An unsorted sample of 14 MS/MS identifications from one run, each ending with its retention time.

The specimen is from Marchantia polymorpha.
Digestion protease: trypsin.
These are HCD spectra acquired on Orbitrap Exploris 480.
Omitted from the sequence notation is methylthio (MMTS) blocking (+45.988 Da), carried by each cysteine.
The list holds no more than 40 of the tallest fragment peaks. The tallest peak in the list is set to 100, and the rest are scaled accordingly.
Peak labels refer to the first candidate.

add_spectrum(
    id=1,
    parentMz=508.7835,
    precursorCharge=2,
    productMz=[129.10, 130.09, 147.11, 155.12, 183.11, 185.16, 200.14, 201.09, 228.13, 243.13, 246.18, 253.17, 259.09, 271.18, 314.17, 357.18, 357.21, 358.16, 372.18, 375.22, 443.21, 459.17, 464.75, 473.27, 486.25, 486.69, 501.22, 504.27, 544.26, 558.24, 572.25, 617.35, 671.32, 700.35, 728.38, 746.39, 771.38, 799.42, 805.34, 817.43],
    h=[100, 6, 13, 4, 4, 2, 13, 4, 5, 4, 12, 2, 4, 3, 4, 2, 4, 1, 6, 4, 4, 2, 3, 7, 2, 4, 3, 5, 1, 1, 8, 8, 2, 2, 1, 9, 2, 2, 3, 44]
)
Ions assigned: {"147.11": "y1 +K", "246.18": "y2 +V", "375.22": "y3 +E", "504.27": "y4 +E", "617.35": "y5 +I", "746.39": "y6 +E", "817.43": "y7 +A", "473.27": "y8++ +K", "200.14": "b2 +AK", "271.18": "b3 +A", "771.38": "b7", "129.10": "y1-H2O", "130.09": "y1-NH3", "357.21": "y3-H2O", "486.25": "y4-H2O", "728.38": "y6-H2O", "799.42": "y7-H2O", "464.75": "y8-NH3++", "183.11": "b2-NH3", "253.17": "b3-H2O", "201.09": "internal-AE", "243.13": "internal-EI", "259.09": "internal-EE", "314.17": "internal-AEI", "358.16": "internal-EEV", "372.18": "internal-EIE", "443.21": "internal-AEIE", "501.22": "internal-EIEE"}
Match: AKAEIEEVK - 0.99
Retention time: 22.1 min

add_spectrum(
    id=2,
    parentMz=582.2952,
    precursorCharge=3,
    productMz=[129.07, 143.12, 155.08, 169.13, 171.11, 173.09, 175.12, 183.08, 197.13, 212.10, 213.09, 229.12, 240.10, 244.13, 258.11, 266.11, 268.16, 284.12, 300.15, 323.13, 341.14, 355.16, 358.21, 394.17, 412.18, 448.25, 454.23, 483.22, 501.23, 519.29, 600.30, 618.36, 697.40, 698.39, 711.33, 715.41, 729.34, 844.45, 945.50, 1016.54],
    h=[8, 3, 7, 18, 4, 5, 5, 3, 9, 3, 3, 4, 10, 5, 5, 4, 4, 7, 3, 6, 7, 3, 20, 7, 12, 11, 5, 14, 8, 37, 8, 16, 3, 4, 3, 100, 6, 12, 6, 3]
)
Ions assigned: {"175.12": "y1 +R", "448.25": "y4 +SVS", "519.29": "y5 +A", "618.36": "y6 +V", "715.41": "y7 +P", "358.21": "y7++", "844.45": "y8 +E", "945.50": "y9 +T", "1016.54": "y10 +A", "258.11": "b2 +EQ", "501.23": "b5 +TAA", "600.30": "b6 +V", "729.34": "b7 +E", "697.40": "y7-H2O", "698.39": "y7-NH3", "240.10": "b2-H2O", "341.14": "b3-H2O", "412.18": "b4-H2O", "483.22": "b5-H2O", "711.33": "b7-H2O", "143.12": "internal-AV-CO", "155.08": "internal-TA-H2O", "169.13": "internal-PV-CO", "171.11": "internal-AV", "173.09": "internal-TA", "197.13": "internal-PV", "229.12": "internal-VE", "244.13": "internal-TAA", "268.16": "internal-PVA", "300.15": "internal-AVE"}
Match: EQTAAVEATEPVASVSR - 0.99
Retention time: 56.1 min

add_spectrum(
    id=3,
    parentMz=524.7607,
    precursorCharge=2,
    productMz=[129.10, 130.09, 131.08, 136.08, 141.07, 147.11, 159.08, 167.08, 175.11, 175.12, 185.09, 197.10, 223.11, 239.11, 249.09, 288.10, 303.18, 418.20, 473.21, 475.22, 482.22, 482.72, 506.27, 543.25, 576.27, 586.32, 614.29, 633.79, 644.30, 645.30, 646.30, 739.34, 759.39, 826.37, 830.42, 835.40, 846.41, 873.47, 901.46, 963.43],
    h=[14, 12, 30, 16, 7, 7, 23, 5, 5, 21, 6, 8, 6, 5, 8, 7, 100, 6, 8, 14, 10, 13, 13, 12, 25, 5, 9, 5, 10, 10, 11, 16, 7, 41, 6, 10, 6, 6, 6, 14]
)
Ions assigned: {"175.12": "y1 +R", "506.27": "y4 +APY", "835.40": "y7 +AEE", "418.20": "y7++", "543.25": "b5", "614.29": "b6 +A", "197.10": "b2-NH3", "136.08": "imm Y"}
Match: GRAEEAPYR - 0.95
Further peaks fit a co-eluting peptide: GTM[Oxidation]TTTHSYTGDQR (3+), giving b2 159.08, y2 303.18, y4 475.22, y5 576.27, y6 739.34, y7 826.37, y8 963.43
Retention time: 19.0 min

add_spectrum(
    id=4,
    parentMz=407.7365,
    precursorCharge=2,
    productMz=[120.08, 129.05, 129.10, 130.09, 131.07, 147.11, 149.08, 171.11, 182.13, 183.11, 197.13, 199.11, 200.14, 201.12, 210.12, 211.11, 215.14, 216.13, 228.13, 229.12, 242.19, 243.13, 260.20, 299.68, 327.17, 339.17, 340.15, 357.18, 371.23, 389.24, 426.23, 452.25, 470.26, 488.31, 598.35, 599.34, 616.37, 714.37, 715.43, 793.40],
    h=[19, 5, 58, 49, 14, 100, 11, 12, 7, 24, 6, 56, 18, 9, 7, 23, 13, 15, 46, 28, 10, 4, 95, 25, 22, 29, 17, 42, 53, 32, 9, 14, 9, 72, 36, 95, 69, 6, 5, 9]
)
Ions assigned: {"147.11": "y1 +K", "260.20": "y2 +I", "389.24": "y3 +E", "488.31": "y4 +V", "616.37": "y5 +Q", "715.43": "y6 +V", "199.11": "b2 +[Acetyl]-GV", "327.17": "b3 +Q", "426.23": "b4 +V", "129.10": "y1-H2O", "130.09": "y1-NH3", "242.19": "y2-H2O", "371.23": "y3-H2O", "598.35": "y5-H2O", "599.34": "y5-NH3", "299.68": "y5-H2O++", "171.11": "a2", "200.14": "internal-VQ-CO", "201.12": "internal-VE-CO", "211.11": "internal-VE-H2O", "215.14": "internal-EI-CO", "228.13": "internal-VQ", "229.12": "internal-VE", "243.13": "internal-EI", "339.17": "internal-QVE-H2O", "357.18": "internal-QVE", "470.26": "internal-QVEI"}
Match: [Acetyl]-GVQVEIK - 0.98
Retention time: 66.4 min

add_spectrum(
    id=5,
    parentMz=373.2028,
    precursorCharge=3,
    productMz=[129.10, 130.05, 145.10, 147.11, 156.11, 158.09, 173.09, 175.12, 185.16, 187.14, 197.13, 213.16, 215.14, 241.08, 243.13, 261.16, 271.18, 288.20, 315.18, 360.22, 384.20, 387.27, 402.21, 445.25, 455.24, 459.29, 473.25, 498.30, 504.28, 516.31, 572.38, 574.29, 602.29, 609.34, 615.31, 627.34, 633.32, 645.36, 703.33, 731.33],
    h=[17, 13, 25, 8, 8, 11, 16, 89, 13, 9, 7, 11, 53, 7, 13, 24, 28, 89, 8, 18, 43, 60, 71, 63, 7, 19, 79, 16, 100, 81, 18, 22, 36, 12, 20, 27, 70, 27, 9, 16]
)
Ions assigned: {"175.12": "y1 +R", "288.20": "y2 +L", "387.27": "y3 +V", "516.31": "y4 +E", "645.36": "y5 +E", "315.18": "b3 +RAS", "158.09": "b3++", "402.21": "b4 +S", "473.25": "b5 +A", "602.29": "b6 +E", "731.33": "b7 +E", "271.18": "y2-NH3", "498.30": "y4-H2O", "627.34": "y5-H2O", "384.20": "b4-H2O", "455.24": "b5-H2O", "445.25": "a5", "574.29": "a6", "703.33": "a7", "185.16": "internal-VL-CO", "213.16": "internal-VL"}
Match: RASSAEEVLR - 0.99
Retention time: 27.9 min

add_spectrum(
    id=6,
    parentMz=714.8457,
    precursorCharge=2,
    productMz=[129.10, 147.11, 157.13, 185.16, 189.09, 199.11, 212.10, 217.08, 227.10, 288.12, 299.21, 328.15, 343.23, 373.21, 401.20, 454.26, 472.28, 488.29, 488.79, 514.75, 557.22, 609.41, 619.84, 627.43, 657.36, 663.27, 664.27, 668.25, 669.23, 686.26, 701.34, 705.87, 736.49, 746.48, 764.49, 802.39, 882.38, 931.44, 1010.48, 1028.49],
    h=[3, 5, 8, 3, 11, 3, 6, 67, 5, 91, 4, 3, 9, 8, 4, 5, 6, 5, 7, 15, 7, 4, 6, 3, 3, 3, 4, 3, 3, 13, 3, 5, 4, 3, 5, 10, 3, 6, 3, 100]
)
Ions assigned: {"147.11": "y1 +K", "343.23": "y3 +PV", "472.28": "y4 +E", "701.34": "y6 +ND", "802.39": "y7 +T", "931.44": "y8 +E", "1028.49": "y9 +P", "514.75": "y9++", "217.08": "b2 +SE", "288.12": "b3 +A", "401.20": "b4 +I", "129.10": "y1-H2O", "454.26": "y4-H2O", "1010.48": "y9-H2O", "189.09": "a2", "373.21": "a4", "199.11": "internal-PE-CO", "227.10": "internal-PE", "328.15": "internal-PET", "557.22": "internal-PETND", "686.26": "internal-PETNDE"}
Match: SEAIPETNDEPVK - 0.99
Retention time: 47.0 min

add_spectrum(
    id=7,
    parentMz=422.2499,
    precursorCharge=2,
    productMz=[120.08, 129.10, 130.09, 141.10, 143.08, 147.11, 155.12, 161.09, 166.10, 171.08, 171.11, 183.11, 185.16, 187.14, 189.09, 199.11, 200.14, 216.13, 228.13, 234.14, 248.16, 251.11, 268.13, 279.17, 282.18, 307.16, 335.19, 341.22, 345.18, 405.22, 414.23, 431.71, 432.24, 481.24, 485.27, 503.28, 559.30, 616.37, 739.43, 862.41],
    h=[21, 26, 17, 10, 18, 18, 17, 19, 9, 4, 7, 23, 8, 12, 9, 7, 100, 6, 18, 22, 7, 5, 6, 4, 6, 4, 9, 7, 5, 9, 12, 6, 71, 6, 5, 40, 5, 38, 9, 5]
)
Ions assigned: {"147.11": "y1 +K", "234.14": "y2 +S", "335.19": "y3 +T", "432.24": "y4 +P", "503.28": "y5 +A", "616.37": "y6 +L", "228.13": "b2 +NL", "341.22": "b3 +L", "129.10": "y1-H2O", "130.09": "y1-NH3", "216.13": "y2-H2O", "414.23": "y4-H2O", "485.27": "y5-H2O", "200.14": "a2", "161.09": "internal-TS-CO", "171.08": "internal-TS-H2O", "171.11": "internal-PT-CO", "189.09": "internal-TS", "199.11": "internal-PT", "282.18": "internal-LAP"}
Match: NLLAPTSK - 0.99
Retention time: 40.5 min

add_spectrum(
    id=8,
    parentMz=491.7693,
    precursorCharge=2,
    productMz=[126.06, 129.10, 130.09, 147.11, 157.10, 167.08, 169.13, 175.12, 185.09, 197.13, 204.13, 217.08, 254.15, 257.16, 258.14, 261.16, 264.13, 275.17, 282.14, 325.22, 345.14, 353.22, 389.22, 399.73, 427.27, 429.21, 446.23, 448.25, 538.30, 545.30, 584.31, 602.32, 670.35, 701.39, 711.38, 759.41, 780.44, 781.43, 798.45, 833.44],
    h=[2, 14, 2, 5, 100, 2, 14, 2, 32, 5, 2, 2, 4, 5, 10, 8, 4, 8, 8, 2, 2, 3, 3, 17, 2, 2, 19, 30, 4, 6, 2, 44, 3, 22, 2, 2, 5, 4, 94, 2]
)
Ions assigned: {"147.11": "y1 +K", "204.13": "y2 +G", "261.16": "y3 +G", "389.22": "y4 +Q", "446.23": "y5 +G", "545.30": "y6 +V", "602.32": "y7 +G", "701.39": "y8 +V", "798.45": "y9 +P", "399.73": "y9++", "448.25": "y10++ +P", "185.09": "b2 +SP", "282.14": "b3 +P", "129.10": "y1-H2O", "130.09": "y1-NH3", "429.21": "y5-NH3", "167.08": "b2-H2O", "264.13": "b3-H2O", "157.10": "a2", "254.15": "a3", "169.13": "internal-PV-CO", "197.13": "internal-PV", "353.22": "internal-PVGV", "538.30": "internal-PVGVGQ"}
Match: SPPVGVGQGGK - 0.99
Retention time: 25.3 min

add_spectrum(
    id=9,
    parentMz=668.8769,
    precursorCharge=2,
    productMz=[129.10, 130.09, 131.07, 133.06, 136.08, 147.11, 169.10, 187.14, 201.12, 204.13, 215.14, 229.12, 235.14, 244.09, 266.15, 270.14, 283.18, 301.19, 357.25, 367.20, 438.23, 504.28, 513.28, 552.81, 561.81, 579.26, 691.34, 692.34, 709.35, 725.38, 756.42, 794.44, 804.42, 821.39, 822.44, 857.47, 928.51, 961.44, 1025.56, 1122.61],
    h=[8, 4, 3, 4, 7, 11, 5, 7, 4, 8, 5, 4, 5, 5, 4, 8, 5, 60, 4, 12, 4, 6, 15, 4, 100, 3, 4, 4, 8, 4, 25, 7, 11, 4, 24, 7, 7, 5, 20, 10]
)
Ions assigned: {"147.11": "y1 +K", "204.13": "y2 +G", "301.19": "y3 +P", "756.42": "y8", "857.47": "y9 +T", "928.51": "y10 +A", "1025.56": "y11 +P", "513.28": "y11++", "1122.61": "y12 +P", "561.81": "y12++", "215.14": "b2 +LT", "822.44": "b9", "129.10": "y1-H2O", "130.09": "y1-NH3", "283.18": "y3-H2O", "504.28": "y11-H2O++", "552.81": "y12-H2O++", "804.42": "b9-H2O", "187.14": "a2", "794.44": "a9", "169.10": "internal-PA", "266.15": "internal-PPA", "270.14": "internal-PAT", "367.20": "internal-TPPA"}
Match: LTPPATPGSTLPGK - 0.99
Retention time: 56.4 min

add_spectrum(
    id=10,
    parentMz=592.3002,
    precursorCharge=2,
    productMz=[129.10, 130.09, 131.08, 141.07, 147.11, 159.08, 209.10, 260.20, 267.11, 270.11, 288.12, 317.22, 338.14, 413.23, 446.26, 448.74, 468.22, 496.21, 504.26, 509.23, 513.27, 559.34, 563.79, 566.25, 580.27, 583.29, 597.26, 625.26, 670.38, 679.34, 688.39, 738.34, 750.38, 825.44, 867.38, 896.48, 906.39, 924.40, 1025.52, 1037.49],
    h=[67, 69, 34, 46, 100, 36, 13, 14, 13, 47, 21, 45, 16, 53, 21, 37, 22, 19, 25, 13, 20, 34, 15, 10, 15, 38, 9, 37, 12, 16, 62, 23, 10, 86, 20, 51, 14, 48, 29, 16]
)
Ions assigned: {"147.11": "y1 +K", "260.20": "y2 +L", "317.22": "y3 +G", "446.26": "y4 +E", "559.34": "y5 +L", "688.39": "y6 +E", "825.44": "y7 +H", "413.23": "y7++", "896.48": "y8 +A", "448.74": "y8++", "1025.52": "y9 +E", "513.27": "y9++", "563.79": "y10++ +T", "159.08": "b2 +GT", "288.12": "b3 +E", "496.21": "b5 +AH", "625.26": "b6 +E", "738.34": "b7 +L", "867.38": "b8 +E", "924.40": "b9 +G", "1037.49": "b10 +L", "129.10": "y1-H2O", "130.09": "y1-NH3", "670.38": "y6-H2O", "504.26": "y9-H2O++", "141.07": "b2-H2O", "270.11": "b3-H2O", "906.39": "b9-H2O", "131.08": "a2", "468.22": "a5", "597.26": "a6", "583.29": "p-H2O++", "209.10": "internal-AH", "267.11": "internal-HE", "338.14": "internal-EAH", "509.23": "internal-HELE"}
Match: GTEAHELEGLK - 0.99
Retention time: 38.4 min

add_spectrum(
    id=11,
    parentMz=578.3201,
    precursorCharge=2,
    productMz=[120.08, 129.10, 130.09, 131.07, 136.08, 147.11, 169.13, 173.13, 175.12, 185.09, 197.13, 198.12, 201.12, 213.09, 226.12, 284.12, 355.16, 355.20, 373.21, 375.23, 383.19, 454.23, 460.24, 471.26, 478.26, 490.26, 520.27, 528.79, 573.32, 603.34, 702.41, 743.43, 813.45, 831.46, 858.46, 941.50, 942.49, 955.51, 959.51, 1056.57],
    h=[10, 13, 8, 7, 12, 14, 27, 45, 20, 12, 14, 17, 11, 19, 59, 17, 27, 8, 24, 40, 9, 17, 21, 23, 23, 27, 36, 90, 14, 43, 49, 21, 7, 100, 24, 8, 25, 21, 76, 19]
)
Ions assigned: {"175.12": "y1 +R", "375.23": "y3 +SI", "490.26": "y4 +D", "603.34": "y5 +I", "702.41": "y6 +V", "831.46": "y7 +E", "959.51": "y8 +Q", "1056.57": "y9 +P", "528.79": "y9++", "197.13": "b2 +VP", "454.23": "b4 +QE", "813.45": "y7-H2O", "941.50": "y8-H2O", "942.49": "y8-NH3", "471.26": "y8-H2O++", "520.27": "y9-NH3++", "169.13": "a2", "173.13": "internal-SI-CO", "198.12": "internal-PQ-CO", "201.12": "internal-SI", "226.12": "internal-PQ", "355.16": "internal-PQE"}
Match: VPQEVIDSIR - 0.99
Retention time: 66.0 min

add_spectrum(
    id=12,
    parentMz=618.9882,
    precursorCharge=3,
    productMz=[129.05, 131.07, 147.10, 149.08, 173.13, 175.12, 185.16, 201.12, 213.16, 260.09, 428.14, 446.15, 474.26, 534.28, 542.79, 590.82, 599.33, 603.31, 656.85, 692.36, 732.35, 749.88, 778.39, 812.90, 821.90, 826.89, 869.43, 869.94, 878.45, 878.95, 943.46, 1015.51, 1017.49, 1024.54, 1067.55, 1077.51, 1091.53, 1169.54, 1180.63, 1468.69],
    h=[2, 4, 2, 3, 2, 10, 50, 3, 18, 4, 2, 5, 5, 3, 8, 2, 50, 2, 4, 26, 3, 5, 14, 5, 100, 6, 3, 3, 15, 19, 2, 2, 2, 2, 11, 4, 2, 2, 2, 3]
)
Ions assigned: {"175.12": "y1 +R", "474.26": "y4 +LGE", "603.31": "y5 +E", "732.35": "y6 +E", "542.79": "y9++ +PVR", "599.33": "y10++ +L", "656.85": "y11++ +D", "692.36": "y12++ +A", "749.88": "y13++ +D", "778.39": "y14++ +G", "821.90": "y15++ +S", "878.45": "y16++ +L", "213.16": "b2 +VL", "1067.55": "y9-NH3", "534.28": "y9-NH3++", "1180.63": "y10-NH3", "590.82": "y10-NH3++", "812.90": "y15-H2O++", "185.16": "a2", "173.13": "internal-LS-CO", "201.12": "internal-LS", "260.09": "internal-SGD", "878.95": "y16++ M+1"}
Match: VLSGDADLPVREELGER - 0.99
Retention time: 70.4 min

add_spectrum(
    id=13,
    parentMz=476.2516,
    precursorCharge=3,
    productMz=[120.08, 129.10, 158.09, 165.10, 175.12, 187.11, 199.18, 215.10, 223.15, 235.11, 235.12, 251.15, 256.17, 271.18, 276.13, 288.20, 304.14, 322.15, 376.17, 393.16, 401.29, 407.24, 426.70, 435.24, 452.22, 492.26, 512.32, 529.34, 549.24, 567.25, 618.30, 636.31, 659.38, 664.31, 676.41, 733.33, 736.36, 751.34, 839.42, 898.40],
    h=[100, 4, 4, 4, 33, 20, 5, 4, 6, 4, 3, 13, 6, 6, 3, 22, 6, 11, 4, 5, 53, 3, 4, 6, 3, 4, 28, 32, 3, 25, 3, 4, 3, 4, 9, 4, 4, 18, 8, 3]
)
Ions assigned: {"175.12": "y1 +R", "288.20": "y2 +I", "401.29": "y3 +L", "529.34": "y4 +Q", "676.41": "y5 +F", "322.15": "b3 +SPH", "435.24": "b4 +L", "492.26": "b5 +G", "636.31": "b7 +SG", "751.34": "b8 +D", "376.17": "b8++", "898.40": "b9 +F", "158.09": "y1-NH3", "271.18": "y2-NH3", "512.32": "y4-NH3", "659.38": "y5-NH3", "304.14": "b3-H2O", "618.30": "b7-H2O", "733.33": "b8-H2O", "407.24": "a4", "223.15": "internal-HL-CO", "235.12": "internal-PH", "251.15": "internal-HL", "276.13": "internal-FQ", "120.08": "imm F"}
Match: SPHLGSGDFQLIR - 0.99
Retention time: 71.4 min

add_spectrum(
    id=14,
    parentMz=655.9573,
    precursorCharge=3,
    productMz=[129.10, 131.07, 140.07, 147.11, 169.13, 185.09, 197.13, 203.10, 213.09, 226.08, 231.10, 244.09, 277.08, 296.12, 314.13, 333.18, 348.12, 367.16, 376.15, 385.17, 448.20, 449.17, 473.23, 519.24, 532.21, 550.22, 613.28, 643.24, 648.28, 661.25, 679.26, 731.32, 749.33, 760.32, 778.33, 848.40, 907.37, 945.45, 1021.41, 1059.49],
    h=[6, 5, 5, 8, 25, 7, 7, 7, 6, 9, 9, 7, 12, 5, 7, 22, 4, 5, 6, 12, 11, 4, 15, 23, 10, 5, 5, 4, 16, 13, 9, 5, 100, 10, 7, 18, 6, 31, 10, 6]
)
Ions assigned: {"147.11": "y1 +K", "333.18": "y3 +GE", "448.20": "y4 +D", "519.24": "y5 +A", "648.28": "y6 +E", "749.33": "y7 +T", "848.40": "y8 +V", "945.45": "y9 +P", "473.23": "y9++", "1059.49": "y10 +N", "231.10": "b2 +ET", "550.22": "b5 +TAM[Oxidation]", "679.26": "b6 +E", "778.33": "b7 +V", "907.37": "b8 +E", "1021.41": "b9 +N", "129.10": "y1-H2O", "731.32": "y7-H2O", "213.09": "b2-H2O", "314.13": "b3-H2O", "385.17": "b4-H2O", "532.21": "b5-H2O", "661.25": "b6-H2O", "760.32": "b7-H2O", "203.10": "a2", "169.13": "internal-PV-CO", "197.13": "internal-PV", "226.08": "internal-EN-H2O", "244.09": "internal-EN", "277.08": "internal-M[Oxidation]E", "348.12": "internal-AM[Oxidation]E", "376.15": "internal-M[Oxidation]EV", "449.17": "internal-TAM[Oxidation]E", "613.28": "internal-PVTEAD"}
Match: ETTAM[Oxidation]EVENPVTEADGEK - 0.99
Retention time: 59.8 min